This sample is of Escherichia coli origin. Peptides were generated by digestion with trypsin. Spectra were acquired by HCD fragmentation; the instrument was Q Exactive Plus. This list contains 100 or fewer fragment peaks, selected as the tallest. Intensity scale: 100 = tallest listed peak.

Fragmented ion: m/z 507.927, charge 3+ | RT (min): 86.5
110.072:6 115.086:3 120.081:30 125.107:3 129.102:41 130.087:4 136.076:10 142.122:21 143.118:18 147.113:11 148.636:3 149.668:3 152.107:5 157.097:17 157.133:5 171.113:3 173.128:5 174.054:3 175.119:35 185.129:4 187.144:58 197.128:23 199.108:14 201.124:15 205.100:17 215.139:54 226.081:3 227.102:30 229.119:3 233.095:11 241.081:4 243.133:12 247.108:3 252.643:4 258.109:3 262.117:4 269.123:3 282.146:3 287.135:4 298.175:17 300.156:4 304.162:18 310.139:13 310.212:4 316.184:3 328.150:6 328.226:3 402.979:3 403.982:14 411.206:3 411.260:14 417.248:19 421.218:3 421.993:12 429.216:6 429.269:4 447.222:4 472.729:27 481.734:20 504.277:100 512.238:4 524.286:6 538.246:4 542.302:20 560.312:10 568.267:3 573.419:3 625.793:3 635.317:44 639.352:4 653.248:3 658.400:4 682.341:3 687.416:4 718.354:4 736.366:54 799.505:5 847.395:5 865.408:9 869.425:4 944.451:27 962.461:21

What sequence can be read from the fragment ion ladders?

The uncharged mass of the precursor at m/z 507.927 (3+) is 1520.759 Da.

The y ladder begins at 19.018 (water plus a proton) and is read from the C-terminus:
y1 175.119: +156.101 = R
y2 304.162: +129.043 = E
y3 417.248: +113.086 = L/I
y4 504.277: +87.029 = S
y5 635.317: +131.040 = M
y6 736.366: +101.049 = T
y7 865.408: +129.042 = E
y8 962.461: +97.053 = P
Taking the last y ion from MH+ leaves 559.31 = an unresolved gap

For the b series, read from the N-terminus and start from a proton (1.007):
b2 215.139: +214.132 = a gap, perhaps L/I + T
b3 328.226: +113.087 = L/I
b4 429.269: +101.043 = T
b5 560.312: +131.043 = M

These singly charged ions give only part of the sequence: <214.132>LTMPETMSLER. L stands for leucine or isoleucine, which have the same mass.

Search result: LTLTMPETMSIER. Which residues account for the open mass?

Gap 214.132 -> LT (214.132)
Its calculated mass is 1520.758 Da, and the precursor gives 1520.759.

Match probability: 99%
Assignments: 173.128: internal SI-CO | 175.119: y1 | 187.144: a2 | 197.128: b2-H2O | 199.108: internal PE-CO | 201.124: internal SI | 205.100: internal TM-CO | 215.139: b2 | 227.102: internal PE | 233.095: internal TM | 243.133: internal IE | 252.643: y4++ | 287.135: y2-NH3 | 298.175: internal TLT-H2O | 304.162: y2 | 310.139: internal PET-H2O | 310.212: b3-H2O | 316.184: internal TLT | 328.150: internal PET | 328.226: b3 | 411.260: b4-H2O | 417.248: y3 | 429.269: b4 | 472.729: y8-H2O++ | 481.734: y8++ | 504.277: y4 | 538.246: y9-H2O++ | 542.302: b5-H2O | 560.312: b5 | 635.317: y5 | 639.352: b6-H2O | 718.354: y6-H2O | 736.366: y6 | 847.395: y7-H2O | 865.408: y7 | 944.451: y8-H2O | 962.461: y8